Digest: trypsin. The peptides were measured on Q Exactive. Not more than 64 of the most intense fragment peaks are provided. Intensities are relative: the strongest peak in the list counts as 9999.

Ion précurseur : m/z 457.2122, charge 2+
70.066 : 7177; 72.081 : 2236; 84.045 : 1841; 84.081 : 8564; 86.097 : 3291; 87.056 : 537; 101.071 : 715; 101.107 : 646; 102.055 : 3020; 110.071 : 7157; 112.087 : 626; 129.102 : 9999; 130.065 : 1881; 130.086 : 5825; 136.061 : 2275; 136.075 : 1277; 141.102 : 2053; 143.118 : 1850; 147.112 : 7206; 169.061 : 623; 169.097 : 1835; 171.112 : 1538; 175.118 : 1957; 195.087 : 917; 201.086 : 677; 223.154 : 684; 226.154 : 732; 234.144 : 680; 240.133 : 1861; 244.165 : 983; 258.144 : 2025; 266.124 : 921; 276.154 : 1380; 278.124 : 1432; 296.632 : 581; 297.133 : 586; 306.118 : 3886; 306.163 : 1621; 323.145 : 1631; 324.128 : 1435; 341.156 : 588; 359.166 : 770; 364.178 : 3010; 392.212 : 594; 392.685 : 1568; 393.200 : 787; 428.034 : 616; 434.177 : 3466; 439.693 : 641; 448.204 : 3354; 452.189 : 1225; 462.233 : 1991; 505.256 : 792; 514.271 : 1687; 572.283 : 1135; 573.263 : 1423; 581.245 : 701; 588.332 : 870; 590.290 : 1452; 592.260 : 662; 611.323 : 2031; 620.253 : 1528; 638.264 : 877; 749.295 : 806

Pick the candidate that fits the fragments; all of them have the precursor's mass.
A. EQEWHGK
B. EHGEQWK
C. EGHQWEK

Choice C (EGHQWEK). How many b and y ions match? 2 for A, 4 for B and 9 for C.

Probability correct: 99%
Explained peaks: [(129.102, "y1-18"), (84.081, "immonium K-17"), (147.112, "y1"), (110.071, "immonium H"), (130.086, "y1-17"), (306.118, "b3-18"), (434.177, "b4-18"), (448.204, "precursor-18^2"), (102.055, "a1"), (364.178, "y5^2"), (258.144, "y2-18"), (462.233, "y3"), (84.045, "immonium E-18"), (323.145, "internal GHQ"), (392.685, "y6^2"), (620.253, "b5-18"), (590.290, "y4"), (324.128, "b3"), (573.263, "y4-17"), (276.154, "y2"), (452.189, "b4"), (572.283, "y4-18"), (266.124, "internal HQ"), (195.087, "internal GH"), (638.264, "b5"), (749.295, "b6-18"), (101.071, "immonium Q"), (581.245, "internal HQWE"), (101.107, "immonium K"), (169.061, "b2-18")]